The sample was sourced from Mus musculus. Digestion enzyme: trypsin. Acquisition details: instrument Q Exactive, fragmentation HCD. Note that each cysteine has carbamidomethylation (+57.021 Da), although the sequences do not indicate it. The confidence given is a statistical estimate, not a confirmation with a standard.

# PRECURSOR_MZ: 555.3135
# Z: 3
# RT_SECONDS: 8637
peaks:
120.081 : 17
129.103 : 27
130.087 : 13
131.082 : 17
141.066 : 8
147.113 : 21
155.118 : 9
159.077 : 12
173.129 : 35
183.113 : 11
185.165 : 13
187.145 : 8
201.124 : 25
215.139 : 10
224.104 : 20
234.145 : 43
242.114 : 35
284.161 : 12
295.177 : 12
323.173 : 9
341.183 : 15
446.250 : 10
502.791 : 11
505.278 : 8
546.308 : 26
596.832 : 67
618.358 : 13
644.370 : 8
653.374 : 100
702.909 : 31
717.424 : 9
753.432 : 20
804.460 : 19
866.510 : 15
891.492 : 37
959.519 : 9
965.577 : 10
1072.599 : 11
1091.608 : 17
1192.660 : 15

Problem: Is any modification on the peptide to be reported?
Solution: No reportable modification.

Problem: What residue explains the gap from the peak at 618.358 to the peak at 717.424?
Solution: With a residue mass of 99.068, valine (V) matches the gap of 99.066.

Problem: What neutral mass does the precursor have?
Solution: 1662.919 Da, which is the difference m/z − 1.00728 multiplied by 3.

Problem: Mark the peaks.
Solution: 147.113 [y(1)], 234.145 [y(2)], 505.278 [y(4)], 618.358 [y(5)], 717.424 [y(6)], 804.460 [y(7)], 891.492 [y(8)], 446.250 [y(8)²⁺], 502.791 [y(9)²⁺], 1091.608 [y(10)], 546.308 [y(10)²⁺], 1192.660 [y(11)], 596.832 [y(11)²⁺], 653.374 [y(12)²⁺], 702.909 [y(13)²⁺], 753.432 [y(14)²⁺], 159.077 [b(2)], 129.103 [y(1)-H2O], 130.087 [y(1)-NH3], 644.370 [y(12)-H2O²⁺], 141.066 [b(2)-H2O], 242.114 [b(3)-H2O], 341.183 [b(4)-H2O], 131.082 [a(2)], 173.129 [internal-TV-CO], 183.113 [internal-TV-H2O], 187.145 [internal-IT-CO], 201.124 [internal-TV], 215.139 [internal-IT]

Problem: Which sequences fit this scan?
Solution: GTTVITSLSSVLRDSK
Estimated probability: 99%

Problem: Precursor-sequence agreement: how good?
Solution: The calculated m/z comes out at 555.3123, for an error of +2.1 ppm.

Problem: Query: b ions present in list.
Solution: b2.

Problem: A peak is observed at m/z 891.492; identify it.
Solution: Peak m/z 891.492 -> y(8): the last 8 residues (SSVLRDSK), charge 1+.